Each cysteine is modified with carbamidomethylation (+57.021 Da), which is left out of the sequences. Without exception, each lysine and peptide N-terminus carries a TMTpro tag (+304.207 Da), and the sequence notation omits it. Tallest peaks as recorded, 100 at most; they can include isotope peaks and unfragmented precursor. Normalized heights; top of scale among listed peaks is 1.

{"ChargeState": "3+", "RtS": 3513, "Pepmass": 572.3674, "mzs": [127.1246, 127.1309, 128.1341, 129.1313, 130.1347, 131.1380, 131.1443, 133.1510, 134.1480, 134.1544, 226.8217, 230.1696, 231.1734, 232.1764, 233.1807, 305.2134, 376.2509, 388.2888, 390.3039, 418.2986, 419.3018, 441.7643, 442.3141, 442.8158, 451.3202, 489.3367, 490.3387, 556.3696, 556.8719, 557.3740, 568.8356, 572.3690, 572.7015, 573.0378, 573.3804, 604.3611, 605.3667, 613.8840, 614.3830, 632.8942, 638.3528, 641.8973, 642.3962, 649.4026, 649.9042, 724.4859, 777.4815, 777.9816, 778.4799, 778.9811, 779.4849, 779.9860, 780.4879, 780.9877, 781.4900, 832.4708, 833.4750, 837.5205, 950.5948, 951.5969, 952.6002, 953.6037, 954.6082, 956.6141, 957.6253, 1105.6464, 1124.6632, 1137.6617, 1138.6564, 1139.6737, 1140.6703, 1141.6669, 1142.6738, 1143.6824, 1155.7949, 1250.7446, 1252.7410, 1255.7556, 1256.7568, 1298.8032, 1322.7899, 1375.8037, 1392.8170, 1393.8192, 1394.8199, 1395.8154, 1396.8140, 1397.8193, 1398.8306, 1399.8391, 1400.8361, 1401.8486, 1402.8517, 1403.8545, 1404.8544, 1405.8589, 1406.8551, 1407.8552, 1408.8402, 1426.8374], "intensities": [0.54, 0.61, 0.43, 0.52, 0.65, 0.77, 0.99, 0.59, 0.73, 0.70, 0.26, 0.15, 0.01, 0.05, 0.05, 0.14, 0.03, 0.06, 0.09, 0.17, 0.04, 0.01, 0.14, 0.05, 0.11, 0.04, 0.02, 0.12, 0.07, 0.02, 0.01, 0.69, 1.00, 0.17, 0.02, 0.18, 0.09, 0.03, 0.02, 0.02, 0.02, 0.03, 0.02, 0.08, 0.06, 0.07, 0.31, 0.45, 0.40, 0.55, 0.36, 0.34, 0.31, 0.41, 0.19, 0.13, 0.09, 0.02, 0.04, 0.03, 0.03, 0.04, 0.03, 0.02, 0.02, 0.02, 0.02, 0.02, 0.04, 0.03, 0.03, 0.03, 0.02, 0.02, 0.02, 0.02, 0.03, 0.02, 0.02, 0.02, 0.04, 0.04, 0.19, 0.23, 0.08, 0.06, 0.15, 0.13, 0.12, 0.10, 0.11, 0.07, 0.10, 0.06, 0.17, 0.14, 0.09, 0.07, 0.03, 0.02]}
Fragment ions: 127.12 reporter, 127.13 reporter, 128.13 reporter, 129.13 reporter, 130.13 reporter, 131.14 reporter, 131.14 reporter, 133.15 reporter, 134.15 reporter, 134.15 reporter, 305.21 whole tag, 390.30 a1, 418.30 b1, 419.30 b1 13C, 442.31 y2++, 442.82 y2++ 13C, 451.32 y1, 489.34 b2, 490.34 b2 13C, 556.37 y4++, 556.87 y4++ 13C, 557.37 y4++ 13C2, 572.37 parent+++, 572.70 parent+++ 13C, 573.04 parent+++ 13C2, 604.36 b3, 605.37 b3 13C, 613.88 y5++, 614.38 y5++ 13C, 632.89 b6++, 649.40 y6++, 649.90 y6++ 13C, 832.47 b5, 833.48 b5 13C
Putative peptide: IADLDKK
Estimated confidence: confident
Could also be: none
Molecular formula: C59[13C]21H138N12[15N]6O21 | Monoisotopic mass: 1714.0811 Da | Precursor mass error: -0.4 ppm | Bond coverage: 5 of 6 | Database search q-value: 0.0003 | Protein: Adventurous gliding motility protein U (agmU, Q6MMZ1) | Residues: 697-703 | Measured neutral mass: 1714.080 Da

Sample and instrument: The sample comes from Bdellovibrio bacteriovorus HD100. Recorded for this sample: strain: HD100 and K-12 MG1655; material: cell pellet; genotype: wild type; medium: Ca/HEPES buffer. Peptides were generated by digestion with trypsin. Instrument used: Orbitrap Fusion Lumos.